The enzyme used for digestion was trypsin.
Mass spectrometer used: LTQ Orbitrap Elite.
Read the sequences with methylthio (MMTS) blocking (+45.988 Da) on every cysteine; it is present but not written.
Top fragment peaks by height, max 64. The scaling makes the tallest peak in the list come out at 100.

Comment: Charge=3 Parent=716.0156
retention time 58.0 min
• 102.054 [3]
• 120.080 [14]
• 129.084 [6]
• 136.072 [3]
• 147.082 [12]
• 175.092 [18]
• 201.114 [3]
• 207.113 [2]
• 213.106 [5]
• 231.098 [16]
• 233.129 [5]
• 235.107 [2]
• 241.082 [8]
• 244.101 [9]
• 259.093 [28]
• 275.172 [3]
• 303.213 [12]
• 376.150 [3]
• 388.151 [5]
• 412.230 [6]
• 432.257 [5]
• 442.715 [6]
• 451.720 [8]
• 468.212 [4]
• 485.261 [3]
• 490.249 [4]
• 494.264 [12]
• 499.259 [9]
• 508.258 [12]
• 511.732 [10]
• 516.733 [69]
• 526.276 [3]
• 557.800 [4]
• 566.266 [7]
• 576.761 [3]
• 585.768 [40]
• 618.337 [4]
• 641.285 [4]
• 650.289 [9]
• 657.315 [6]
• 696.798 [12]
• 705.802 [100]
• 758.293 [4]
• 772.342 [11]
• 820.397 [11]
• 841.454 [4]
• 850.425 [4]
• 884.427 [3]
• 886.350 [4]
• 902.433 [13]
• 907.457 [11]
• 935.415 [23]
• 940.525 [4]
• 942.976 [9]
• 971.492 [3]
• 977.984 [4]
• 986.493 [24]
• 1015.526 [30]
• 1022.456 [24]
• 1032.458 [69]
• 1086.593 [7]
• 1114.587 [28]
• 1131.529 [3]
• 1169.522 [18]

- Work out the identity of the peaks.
  y2 +QK = 275.172 | y3 +H = 412.230 | y4 +N = 526.276 | y5 +M = 657.315 | y6 +D = 772.342 | y7 +Y = 935.415 | y7++ = 468.212 | y8 +P = 1032.458 | y8++ = 516.733 | y9 +V = 1131.529 | y9++ = 566.266 | y14++ = 850.425 | y15++ +N = 907.457 | y16++ +A = 942.976 | y17++ +S = 986.493 | b9 = 902.433 | b9++ = 451.720 | b10 +I = 1015.526 | b10++ = 508.258 | b11 +V = 1114.587 | b11++ = 557.800 | y17-NH3++ = 977.984 | b9-H2O = 884.427 | b9-H2O++ = 442.715 | b10-H2O++ = 499.259 | a11 = 1086.593 | PYD internal = 376.150 | PYDMNH internal = 758.293

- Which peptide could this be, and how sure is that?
  1. SSSANTRPTIVPYDMNHQK, probability 0.99

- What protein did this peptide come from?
  Zinc metalloproteinase (HPBE_LOCUS11375, A0A183FTH8), residues 233 to 251.

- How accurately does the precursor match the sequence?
  Theoretical m/z = 716.0164, thus error = -1.1 ppm.